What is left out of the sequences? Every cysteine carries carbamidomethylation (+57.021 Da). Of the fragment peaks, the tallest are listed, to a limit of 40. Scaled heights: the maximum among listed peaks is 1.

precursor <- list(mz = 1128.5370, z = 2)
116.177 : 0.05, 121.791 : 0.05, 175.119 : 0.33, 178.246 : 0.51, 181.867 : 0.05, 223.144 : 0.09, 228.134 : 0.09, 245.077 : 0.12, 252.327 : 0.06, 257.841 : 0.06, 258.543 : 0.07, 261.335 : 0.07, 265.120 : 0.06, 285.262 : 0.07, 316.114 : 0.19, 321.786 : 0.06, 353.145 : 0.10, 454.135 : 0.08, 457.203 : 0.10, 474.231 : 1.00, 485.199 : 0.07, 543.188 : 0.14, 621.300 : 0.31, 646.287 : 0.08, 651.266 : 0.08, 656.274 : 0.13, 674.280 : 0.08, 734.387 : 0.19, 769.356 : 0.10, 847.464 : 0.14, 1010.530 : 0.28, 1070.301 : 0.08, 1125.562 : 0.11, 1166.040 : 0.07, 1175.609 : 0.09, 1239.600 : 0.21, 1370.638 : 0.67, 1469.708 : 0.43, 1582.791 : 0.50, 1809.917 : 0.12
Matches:
1. EDAMGGILVMNDYILFPSDR - 99%
Theoretical neutral mass: 2255.0602 Da; Precursor error: -0.4 ppm; Explained intensity: 75%; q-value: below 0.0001; Observed mass: 2255.059 Da; Stretches of unproven order: E1-D2, G5-I7, P17-D19
Assigned peaks:
116.177 : 0.05 ?, 121.791 : 0.05 ?, 175.119 : 0.33 y1, 178.246 : 0.51 ?, 181.867 : 0.05 ?, 223.144 : 0.09 ?, 228.134 : 0.09 int. GGI, 245.077 : 0.12 b2, 252.327 : 0.06 ?, 257.841 : 0.06 ?, 258.543 : 0.07 ?, 261.335 : 0.07 ?, 265.120 : 0.06 ?, 285.262 : 0.07 ?, 316.114 : 0.19 b3, 321.786 : 0.06 ?, 353.145 : 0.10 ?, 454.135 : 0.08 ?, 457.203 : 0.10 y4-NH3, 474.231 : 1.00 y4, 485.199 : 0.07 ?, 543.188 : 0.14 b6-H2O, 621.300 : 0.31 y5, 646.287 : 0.08 a7, 651.266 : 0.08 ?, 656.274 : 0.13 b7-H2O, 674.280 : 0.08 b7, 734.387 : 0.19 y6, 769.356 : 0.10 b8-H2O, 847.464 : 0.14 y7, 1010.530 : 0.28 y8, 1070.301 : 0.08 ?, 1125.562 : 0.11 y9, 1166.040 : 0.07 ?, 1175.609 : 0.09 ?, 1239.600 : 0.21 y10, 1370.638 : 0.67 y11, 1469.708 : 0.43 y12, 1582.791 : 0.50 y13, 1809.917 : 0.12 y16

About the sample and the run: The biological material was derived from Prevotella intermedia ATCC 25611 = DSM 20706. Conditions of this sample: strain: ATCC 25611. The proteins were cleaved with trypsin. Run on Orbitrap Fusion Lumos.